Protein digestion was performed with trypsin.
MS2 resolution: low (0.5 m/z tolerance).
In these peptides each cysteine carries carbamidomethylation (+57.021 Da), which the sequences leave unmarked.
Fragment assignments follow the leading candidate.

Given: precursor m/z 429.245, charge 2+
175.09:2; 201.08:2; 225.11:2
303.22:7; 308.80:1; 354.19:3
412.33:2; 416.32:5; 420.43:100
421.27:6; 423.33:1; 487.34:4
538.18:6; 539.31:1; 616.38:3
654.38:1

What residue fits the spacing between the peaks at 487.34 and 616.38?
The separation is 129.04, consistent with glutamate (E) at residue mass 129.04.

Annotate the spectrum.
303.22: y2; 416.32: y3; 487.34: y4; 616.38: y5; 225.11: b2-NH3; 354.19: b3-NH3; 538.18: b5-NH3; 420.43: precursor-H2O^2+; 539.31: b5-NH3 13C

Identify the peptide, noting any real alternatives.
QLEALQR
ID confidence: almost certain, 98%

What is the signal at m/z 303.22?
m/z 303.22: y2, the last 2 residues (QR), charge 1+.

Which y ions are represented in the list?
y2, y3, y4 and y5.

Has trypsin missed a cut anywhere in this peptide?
No missed cleavages.